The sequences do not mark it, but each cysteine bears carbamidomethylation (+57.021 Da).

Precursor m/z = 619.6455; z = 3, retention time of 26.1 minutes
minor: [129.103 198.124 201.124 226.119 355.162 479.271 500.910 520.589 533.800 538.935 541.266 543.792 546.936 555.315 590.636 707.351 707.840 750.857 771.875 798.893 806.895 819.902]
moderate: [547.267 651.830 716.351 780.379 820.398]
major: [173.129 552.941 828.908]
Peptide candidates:
1) SLPQESEEQRTGSRPR (90%)
Calculated mass: 1855.9137 Da; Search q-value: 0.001; Taxon: Mus musculus; Residues whose order the peaks leave open: S6-E7, Q9-R16
Marked peaks:
m/z 173.129: a2
m/z 198.124: int(PQ-CO)
m/z 201.124: b2
m/z 226.119: int(PQ)
m/z 355.162: int(PQE)
m/z 479.271: y8++
m/z 520.589: y13+++
m/z 543.792: y9++
m/z 552.941: y14+++
m/z 590.636: y15+++
m/z 651.830: y11++
m/z 707.351: y12-H2O++
m/z 707.840: y12-NH3++
m/z 716.351: y12++
m/z 771.875: y13-NH3++
m/z 780.379: y13++
m/z 819.902: y14-H2O++
m/z 820.398: y14-NH3++
m/z 828.908: y14++

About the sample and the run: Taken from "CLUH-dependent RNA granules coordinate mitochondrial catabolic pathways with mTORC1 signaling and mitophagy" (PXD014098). Sample species: Mus musculus. Sample details: material: primary hepatocytes; genotype: liver-specific Cluh knockout. The digestion used trypsin. The instrument in this experiment was Q Exactive; ions were fragmented by HCD.